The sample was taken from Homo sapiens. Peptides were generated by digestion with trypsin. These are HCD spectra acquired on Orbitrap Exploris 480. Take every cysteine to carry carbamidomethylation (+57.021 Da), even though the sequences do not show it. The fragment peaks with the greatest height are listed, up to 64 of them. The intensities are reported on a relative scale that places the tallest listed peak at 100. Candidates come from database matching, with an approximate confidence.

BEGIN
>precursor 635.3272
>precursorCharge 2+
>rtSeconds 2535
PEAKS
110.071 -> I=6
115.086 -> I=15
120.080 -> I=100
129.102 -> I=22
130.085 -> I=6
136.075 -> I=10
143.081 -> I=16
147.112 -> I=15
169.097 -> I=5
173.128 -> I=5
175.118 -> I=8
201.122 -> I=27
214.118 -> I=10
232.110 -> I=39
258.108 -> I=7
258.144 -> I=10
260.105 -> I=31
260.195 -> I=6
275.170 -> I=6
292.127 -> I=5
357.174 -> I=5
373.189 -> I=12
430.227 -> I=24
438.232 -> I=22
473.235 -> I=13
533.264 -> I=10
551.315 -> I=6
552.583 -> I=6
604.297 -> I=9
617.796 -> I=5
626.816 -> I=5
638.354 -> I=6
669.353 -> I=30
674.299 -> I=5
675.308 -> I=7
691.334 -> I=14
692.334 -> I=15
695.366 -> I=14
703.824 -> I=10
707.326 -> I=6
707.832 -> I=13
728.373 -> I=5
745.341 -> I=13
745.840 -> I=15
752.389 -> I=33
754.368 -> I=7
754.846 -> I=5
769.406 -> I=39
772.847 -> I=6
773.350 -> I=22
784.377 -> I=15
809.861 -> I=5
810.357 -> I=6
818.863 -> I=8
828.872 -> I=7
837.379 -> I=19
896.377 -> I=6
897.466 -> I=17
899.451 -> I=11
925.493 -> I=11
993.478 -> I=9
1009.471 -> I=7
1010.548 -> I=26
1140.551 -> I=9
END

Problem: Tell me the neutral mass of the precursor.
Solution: A neutral mass of 1268.640 Da follows from (m/z − 1.00728) × 2.

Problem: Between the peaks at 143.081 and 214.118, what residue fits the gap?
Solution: A gap of 71.037 fits alanine (A), residue mass 71.037.

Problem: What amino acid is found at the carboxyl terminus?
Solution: The residue is lysine (K).

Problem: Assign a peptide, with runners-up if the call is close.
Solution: AAAMGVPEIPGEK (confidence 99%)

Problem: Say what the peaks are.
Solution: [(147.112, "y1"), (430.227, "y4"), (769.406, "y7"), (925.493, "y9"), (143.081, "b2"), (214.118, "b3"), (129.102, "y1-H2O"), (130.085, "y1-NH3"), (258.144, "y2-H2O"), (115.086, "a2"), (626.816, "precursor-NH3 2+"), (260.105, "internal-AMG")]